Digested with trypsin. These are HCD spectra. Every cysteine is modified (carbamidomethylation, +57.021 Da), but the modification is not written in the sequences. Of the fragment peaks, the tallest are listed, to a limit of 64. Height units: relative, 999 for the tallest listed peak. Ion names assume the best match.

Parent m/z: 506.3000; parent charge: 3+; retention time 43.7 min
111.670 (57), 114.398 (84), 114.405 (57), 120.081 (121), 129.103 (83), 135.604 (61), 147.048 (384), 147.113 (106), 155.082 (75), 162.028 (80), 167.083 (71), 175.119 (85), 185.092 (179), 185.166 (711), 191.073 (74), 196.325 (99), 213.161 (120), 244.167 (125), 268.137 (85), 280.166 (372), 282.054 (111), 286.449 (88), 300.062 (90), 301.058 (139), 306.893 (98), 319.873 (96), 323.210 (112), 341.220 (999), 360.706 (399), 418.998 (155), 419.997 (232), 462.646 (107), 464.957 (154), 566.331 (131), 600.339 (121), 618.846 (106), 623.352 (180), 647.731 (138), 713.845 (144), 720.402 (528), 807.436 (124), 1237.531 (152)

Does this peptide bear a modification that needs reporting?
No, none.

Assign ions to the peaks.
147.113 -> y(1) +K; 244.167 -> y(2) +P; 341.220 -> y(3) +P; 566.331 -> y(5) +PQ; 623.352 -> y(6) +G; 720.402 -> y(7) +P; 360.706 -> y(7) 2+; 807.436 -> y(8) +S; 213.161 -> b(2) +VL; 129.103 -> y(1)-H2O; 323.210 -> y(3)-H2O; 185.166 -> a(2); 155.082 -> int PG; 167.083 -> int PS-H2O; 185.092 -> int PS

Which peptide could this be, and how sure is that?
VLPSISLSPGPQPPK
Certainty: 0.90
Alternatives: nothing close

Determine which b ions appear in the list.
b2.

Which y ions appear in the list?
y1, y2, y3, y5, y6, y7 and y8.

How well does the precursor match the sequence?
The error is +8.0 ppm, given a calculated m/z of 506.2960.